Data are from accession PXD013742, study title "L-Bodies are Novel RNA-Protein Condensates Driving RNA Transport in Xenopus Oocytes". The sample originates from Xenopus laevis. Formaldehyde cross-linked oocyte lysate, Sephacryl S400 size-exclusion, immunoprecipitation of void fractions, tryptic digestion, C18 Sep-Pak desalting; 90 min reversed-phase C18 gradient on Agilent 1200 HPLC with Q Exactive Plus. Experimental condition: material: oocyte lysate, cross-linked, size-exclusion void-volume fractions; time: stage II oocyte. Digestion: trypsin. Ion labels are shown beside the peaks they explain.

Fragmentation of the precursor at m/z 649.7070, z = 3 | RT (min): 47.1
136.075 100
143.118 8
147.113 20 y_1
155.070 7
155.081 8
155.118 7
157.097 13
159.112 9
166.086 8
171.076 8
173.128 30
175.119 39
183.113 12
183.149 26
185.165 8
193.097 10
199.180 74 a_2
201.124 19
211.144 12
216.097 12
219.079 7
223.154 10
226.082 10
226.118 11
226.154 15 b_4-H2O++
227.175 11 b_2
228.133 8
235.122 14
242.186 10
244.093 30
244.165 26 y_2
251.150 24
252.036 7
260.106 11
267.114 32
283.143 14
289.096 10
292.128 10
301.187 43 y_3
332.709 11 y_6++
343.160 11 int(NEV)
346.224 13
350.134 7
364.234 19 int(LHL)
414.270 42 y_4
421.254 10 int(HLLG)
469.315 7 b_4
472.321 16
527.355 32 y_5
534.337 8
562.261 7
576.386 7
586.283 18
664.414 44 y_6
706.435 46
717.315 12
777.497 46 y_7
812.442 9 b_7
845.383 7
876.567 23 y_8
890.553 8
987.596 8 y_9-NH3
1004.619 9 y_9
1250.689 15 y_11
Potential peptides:
- IIKNEVDMQVLHLLGPK | 0.99
PTMs: none
Elemental formula: C88H151N23O24S
Mass error: -1.6 ppm
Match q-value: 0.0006
Precursor neutral mass: 1946.099 Da